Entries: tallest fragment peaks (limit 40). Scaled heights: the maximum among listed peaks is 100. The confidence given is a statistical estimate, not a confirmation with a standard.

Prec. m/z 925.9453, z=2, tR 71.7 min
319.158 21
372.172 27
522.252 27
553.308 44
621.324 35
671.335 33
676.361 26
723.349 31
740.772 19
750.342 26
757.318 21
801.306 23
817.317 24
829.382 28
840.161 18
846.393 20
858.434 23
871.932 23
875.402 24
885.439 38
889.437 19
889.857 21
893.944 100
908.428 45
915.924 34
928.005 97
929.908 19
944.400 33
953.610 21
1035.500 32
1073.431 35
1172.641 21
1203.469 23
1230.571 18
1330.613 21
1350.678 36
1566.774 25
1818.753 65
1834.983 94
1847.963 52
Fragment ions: 522.25 [y4], 621.32 [y5 +V], 1035.50 [y9], 1350.68 [y12 +TLT], 1566.77 [y14 +SE], 372.17 [b3 +FHS], 1230.57 [b11], 889.44 [y8-NH3], 893.94 [precursor-CH4SO(2+)]
Best hit: FHSETLTEGDLVDLM[Oxidation]K [strong]
Calculated monoisotopic mass: 1849.8768 Da
Mass error: -0.4 ppm
Cleavages seen: 6 of 15
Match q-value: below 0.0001
Organism: Homo sapiens
Precursor neutral mass: 1849.876 Da
Order taken from the database: F1-H2, T5-T7, E8-L11, D13-K16

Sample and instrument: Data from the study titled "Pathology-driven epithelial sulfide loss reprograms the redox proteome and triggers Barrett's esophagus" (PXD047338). The sample is from Homo sapiens. The protease here was trypsin. Instrument | timsTOF Pro 2.